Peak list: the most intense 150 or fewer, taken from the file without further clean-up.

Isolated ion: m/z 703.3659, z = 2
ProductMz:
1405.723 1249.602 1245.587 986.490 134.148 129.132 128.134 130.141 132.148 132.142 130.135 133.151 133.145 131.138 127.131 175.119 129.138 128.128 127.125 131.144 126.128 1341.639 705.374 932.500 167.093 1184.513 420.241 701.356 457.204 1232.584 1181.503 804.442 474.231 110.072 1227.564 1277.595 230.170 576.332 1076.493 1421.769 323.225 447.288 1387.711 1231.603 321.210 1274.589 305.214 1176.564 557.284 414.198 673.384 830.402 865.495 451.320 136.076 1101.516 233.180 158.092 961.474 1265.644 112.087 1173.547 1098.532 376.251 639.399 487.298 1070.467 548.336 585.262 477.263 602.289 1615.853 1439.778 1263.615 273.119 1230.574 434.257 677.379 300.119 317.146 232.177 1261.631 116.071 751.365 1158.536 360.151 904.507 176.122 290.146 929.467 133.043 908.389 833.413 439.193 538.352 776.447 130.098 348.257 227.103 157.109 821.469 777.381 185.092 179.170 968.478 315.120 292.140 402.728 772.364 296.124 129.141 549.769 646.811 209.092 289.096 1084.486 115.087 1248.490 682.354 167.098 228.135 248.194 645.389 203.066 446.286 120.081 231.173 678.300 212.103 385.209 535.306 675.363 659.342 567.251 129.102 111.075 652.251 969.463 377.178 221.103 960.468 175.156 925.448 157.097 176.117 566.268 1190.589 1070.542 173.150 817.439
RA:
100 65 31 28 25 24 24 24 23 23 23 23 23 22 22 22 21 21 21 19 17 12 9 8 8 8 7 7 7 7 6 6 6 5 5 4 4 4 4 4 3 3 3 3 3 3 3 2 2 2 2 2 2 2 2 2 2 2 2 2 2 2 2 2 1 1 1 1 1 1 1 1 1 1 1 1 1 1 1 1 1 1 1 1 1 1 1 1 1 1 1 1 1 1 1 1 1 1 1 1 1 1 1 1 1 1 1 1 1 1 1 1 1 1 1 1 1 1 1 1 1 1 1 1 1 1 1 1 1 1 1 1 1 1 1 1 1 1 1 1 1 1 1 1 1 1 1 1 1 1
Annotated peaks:
ion	m/z
prec	1405.723
y9	986.490
reporter	134.148
reporter	129.132
reporter	128.134
reporter	130.141
reporter	132.148
reporter	132.142
reporter	130.135
reporter	133.151
reporter	133.145
reporter	131.138
reporter	127.131
y1	175.119
reporter	129.138
reporter	128.128
reporter	127.125
reporter	131.144
reporter	126.128
b4	705.374
b6	932.500
b1	420.241
y6	701.356
y4-NH3	457.204
b5	804.442
y4	474.231
b3	576.332
b9	1231.603
whole tag	305.214
y7	830.402
y1-NH3	158.092
immonium R-NH3	112.087
a3	548.336
y5-NH3	585.262
b2	477.263
y5	602.289
y2-NH3	273.119
a4	677.379
internal PSD	300.119
y3-NH3	360.151
a6	904.507
y1 isotope	176.122
y2	290.146
y8	929.467
a5	776.447
y1-H2O	157.109
y9-H2O	968.478
reporter	129.141
internal GVEV	385.209
y9-NH3	969.463
y3	377.178
Sequences that fit:
1. (+304.21)-DGVEVQPSDR | 99%
PTMs: a TMTpro tag on the N-terminus; Explained intensity: 71%; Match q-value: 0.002; Protein match: Titin (TTN, A0A9F5I8Y1); Species: Python bivittatus; Observed mass: 1404.717 Da

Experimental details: The sample derives from Python bivittatus. The sample: material: heart ventricle tissue; mixed: pooled feeding timepoints (TMT multiplex). The proteins underwent trypsin digestion. What were the spectra measured on? Q Exactive HF-X. The software merged each recognised isotope cluster into one peak at charge 1.